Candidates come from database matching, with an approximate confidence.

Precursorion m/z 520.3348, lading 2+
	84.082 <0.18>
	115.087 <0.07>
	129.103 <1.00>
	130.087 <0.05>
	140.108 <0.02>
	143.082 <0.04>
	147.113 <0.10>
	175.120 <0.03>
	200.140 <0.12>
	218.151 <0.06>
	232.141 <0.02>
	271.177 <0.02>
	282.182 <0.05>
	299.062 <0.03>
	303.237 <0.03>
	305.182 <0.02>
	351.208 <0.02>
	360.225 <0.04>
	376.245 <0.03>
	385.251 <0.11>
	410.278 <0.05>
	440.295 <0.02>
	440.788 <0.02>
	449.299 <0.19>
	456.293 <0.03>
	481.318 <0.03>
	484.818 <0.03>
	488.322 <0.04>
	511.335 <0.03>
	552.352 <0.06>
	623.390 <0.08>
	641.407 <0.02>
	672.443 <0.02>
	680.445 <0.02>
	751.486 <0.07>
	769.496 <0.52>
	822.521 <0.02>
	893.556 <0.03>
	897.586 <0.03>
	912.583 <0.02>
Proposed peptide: AAKPK[Propionyl]KAAAK (highly likely)
Modifications: propionylation on K5 | Elemental formula: C47H86N14O12 | Cleavages seen: 9 of 9 | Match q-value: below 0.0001 | Source protein: Histone H1.4 (H1-4, P10412) | Species: Homo sapiens | Measured neutral mass: 1038.655 Da
Fragment annotation:
	84.082 <0.18> <K-17 immonium>
	115.087 <0.07> <a2>
	129.103 <1.00> <y1-18>
	130.087 <0.05> <y1-17>
	140.108 <0.02> <?>
	143.082 <0.04> <b2>
	147.113 <0.10> <y1>
	175.120 <0.03> <?>
	200.140 <0.12> <y2-18>
	218.151 <0.06> <y2>
	232.141 <0.02> <?>
	271.177 <0.02> <b3>
	282.182 <0.05> <internal-PK[Propionyl]>
	299.062 <0.03> <?>
	303.237 <0.03> <?>
	305.182 <0.02> <?>
	351.208 <0.02> <b4-17>
	360.225 <0.04> <y4>
	376.245 <0.03> <b7^2>
	385.251 <0.11> <y7^2>
	410.278 <0.05> <internal-KPK[Propionyl]>
	440.295 <0.02> <?>
	440.788 <0.02> <y8-17^2>
	449.299 <0.19> <y8^2>
	456.293 <0.03> <?>
	481.318 <0.03> <internal-AKPK[Propionyl]>
	484.818 <0.03> <y9^2>
	488.322 <0.04> <y5>
	511.335 <0.03> <p-18^2>
	552.352 <0.06> <b5>
	623.390 <0.08> <internal-PK[Propionyl]KAAA>
	641.407 <0.02> <?>
	672.443 <0.02> <y6>
	680.445 <0.02> <b6>
	751.486 <0.07> <b7>
	769.496 <0.52> <y7>
	822.521 <0.02> <b8>
	893.556 <0.03> <b9>
	897.586 <0.03> <y8>
	912.583 <0.02> <?>

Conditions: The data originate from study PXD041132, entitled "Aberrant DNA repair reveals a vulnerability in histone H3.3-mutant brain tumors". The sample was obtained from Homo sapiens. Recorded for this sample: strain: U2OS; material: cells (histone gel bands from total extract). The protein sample was treated with trypsin for digestion. Spectra from Q Exactive HF, fragmentation method HCD.